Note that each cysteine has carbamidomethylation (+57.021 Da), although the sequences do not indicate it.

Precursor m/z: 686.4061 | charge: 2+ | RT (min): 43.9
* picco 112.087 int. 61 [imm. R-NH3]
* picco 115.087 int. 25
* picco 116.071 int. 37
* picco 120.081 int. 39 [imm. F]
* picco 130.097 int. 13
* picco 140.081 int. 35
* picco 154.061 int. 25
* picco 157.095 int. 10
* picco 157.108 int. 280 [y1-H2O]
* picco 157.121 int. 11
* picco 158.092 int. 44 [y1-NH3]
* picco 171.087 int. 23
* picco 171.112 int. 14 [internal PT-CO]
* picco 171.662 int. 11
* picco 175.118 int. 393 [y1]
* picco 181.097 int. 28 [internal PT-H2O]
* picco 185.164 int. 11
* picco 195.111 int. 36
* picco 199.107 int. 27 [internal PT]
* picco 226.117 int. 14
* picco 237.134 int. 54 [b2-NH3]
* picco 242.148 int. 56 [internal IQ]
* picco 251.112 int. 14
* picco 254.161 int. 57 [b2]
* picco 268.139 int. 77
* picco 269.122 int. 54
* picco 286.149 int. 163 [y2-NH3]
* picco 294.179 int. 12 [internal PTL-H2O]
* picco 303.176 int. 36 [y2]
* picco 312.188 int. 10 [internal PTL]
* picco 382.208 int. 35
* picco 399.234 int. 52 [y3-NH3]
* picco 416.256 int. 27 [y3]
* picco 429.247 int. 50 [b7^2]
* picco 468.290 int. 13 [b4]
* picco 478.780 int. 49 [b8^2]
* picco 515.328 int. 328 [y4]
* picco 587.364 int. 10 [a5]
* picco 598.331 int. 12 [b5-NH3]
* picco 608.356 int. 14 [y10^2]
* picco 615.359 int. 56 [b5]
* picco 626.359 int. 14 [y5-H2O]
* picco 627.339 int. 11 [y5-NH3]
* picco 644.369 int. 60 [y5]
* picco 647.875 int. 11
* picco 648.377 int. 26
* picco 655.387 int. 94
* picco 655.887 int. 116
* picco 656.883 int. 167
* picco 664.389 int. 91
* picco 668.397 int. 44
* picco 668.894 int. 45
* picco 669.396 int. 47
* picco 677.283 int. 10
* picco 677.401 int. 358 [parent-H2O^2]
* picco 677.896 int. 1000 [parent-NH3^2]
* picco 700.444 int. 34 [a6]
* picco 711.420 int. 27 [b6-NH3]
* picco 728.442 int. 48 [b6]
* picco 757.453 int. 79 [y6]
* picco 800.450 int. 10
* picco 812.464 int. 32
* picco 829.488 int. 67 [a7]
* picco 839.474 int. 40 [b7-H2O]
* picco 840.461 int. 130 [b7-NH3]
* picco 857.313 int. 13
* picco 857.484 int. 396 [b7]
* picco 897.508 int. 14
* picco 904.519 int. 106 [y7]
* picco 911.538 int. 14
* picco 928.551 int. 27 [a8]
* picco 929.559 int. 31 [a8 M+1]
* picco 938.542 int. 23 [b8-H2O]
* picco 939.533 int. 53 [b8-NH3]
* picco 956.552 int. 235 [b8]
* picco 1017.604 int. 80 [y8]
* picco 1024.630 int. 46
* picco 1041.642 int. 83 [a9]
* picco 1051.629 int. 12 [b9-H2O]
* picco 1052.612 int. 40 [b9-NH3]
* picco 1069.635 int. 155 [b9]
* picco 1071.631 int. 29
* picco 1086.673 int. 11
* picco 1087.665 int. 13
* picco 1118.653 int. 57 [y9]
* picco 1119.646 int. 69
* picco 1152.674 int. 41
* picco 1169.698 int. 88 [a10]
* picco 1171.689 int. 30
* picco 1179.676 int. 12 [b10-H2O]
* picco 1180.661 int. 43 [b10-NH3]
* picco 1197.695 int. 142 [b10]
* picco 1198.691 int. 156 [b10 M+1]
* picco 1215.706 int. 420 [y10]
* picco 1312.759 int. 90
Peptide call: RPTLFLEVIQR
Posterior probability: 0.99
Theoretical neutral mass: 1370.8034 Da | Cleavages seen: 10 of 10 | Organism: Homo sapiens | Observed mass: 1370.798 Da

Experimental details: This sample is of Homo sapiens origin. Ion dissociation was performed by HCD.